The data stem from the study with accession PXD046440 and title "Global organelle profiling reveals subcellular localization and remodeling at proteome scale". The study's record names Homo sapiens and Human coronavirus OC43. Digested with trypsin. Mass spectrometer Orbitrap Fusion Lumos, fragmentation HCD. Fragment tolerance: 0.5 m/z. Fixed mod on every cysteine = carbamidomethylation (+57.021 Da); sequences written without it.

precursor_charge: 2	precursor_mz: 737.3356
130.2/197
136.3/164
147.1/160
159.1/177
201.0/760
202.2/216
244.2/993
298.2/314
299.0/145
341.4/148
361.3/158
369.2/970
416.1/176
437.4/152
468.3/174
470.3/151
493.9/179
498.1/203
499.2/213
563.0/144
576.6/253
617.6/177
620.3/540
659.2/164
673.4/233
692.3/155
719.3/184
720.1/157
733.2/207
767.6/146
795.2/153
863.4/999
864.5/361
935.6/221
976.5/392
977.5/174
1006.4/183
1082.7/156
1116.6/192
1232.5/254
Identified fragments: 147.1 -> y1, 244.2 -> y2, 659.2 -> y6, 863.4 -> y8, 976.5 -> y9, 298.2 -> b2, 369.2 -> b3, 130.2 -> y1-NH3, 470.3 -> a4, 159.1 -> imm. W, 864.5 -> y8 M+1, 977.5 -> y9 M+1
Best candidate: (pyro)-QWAEIGFQGDDPK [0.99]
Modifications: cyclisation to pyroglutamate on the N-terminus
Formula: C67H92N16O22
Theoretical neutral mass: 1472.6572 Da
Matched intensity: 46%
Bonds covered: 7 of 12
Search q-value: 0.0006
Organism: Homo sapiens
Measured neutral mass: 1472.657 Da
Order taken from the database: Q1-W2, G6-F7, Q8-D11